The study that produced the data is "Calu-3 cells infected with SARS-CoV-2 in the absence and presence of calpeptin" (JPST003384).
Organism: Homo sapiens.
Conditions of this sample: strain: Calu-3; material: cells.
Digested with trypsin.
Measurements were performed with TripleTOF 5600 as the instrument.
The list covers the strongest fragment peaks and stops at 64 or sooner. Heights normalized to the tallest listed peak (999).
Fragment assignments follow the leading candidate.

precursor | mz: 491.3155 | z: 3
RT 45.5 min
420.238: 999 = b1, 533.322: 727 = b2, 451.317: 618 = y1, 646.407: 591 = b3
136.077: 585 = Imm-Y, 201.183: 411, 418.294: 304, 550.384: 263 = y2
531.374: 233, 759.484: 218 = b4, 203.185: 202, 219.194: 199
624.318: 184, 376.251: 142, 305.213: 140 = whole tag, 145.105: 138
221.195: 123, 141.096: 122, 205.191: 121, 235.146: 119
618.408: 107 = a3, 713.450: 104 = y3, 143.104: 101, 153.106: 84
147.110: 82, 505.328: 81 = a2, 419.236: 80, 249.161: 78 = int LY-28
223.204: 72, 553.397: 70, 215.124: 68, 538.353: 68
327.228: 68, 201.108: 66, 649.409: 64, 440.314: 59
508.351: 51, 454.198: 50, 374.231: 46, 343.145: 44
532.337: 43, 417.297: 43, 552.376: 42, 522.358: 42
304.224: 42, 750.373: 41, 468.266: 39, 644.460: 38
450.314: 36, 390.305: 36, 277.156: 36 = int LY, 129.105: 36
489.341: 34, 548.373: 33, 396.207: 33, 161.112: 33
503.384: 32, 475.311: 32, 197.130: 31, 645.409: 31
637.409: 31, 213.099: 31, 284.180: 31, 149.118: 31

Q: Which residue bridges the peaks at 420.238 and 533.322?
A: The observed gap, 113.084, agrees with the residue mass of leucine or isoleucine (L/I), 113.084.

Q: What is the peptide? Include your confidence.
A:
- [iTRAQ8plex]-DIILYVK[iTRAQ8plex] - 99%